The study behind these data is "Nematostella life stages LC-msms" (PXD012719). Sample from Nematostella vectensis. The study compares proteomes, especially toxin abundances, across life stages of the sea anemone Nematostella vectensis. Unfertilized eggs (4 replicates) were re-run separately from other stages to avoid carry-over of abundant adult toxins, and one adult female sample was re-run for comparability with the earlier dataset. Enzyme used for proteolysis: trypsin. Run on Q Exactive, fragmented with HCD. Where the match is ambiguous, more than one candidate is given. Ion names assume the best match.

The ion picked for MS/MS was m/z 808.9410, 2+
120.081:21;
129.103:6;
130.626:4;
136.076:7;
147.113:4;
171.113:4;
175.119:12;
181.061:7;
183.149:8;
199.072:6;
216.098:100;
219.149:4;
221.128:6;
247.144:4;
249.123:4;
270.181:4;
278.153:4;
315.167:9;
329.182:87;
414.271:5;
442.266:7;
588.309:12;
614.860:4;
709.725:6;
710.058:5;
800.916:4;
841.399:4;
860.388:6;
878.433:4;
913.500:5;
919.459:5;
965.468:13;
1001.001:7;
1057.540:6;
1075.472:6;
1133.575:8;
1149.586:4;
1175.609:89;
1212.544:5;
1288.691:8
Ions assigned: y1 175.119; b2-NH3 199.072; b2 216.098; b3 329.182; a4 414.271; b4 442.266; y10++ 588.309; y7 878.433; y8 965.468; y10 1175.609; y11 1288.691
Putative IDs:
1. SQLLPISQETMTLR 0.90
Modifications: none
Monoisotopic mass: 1615.8603 Da
Intensity explained: 67%
Protein: Alpha-mannosidase (NEMVEDRAFT_v1g244860, A7SFA1)
Organism: Nematostella vectensis
Observed mass: 1615.867 Da
Order not shown by the fragments: S1-Q2, P5-I6, Q8-L13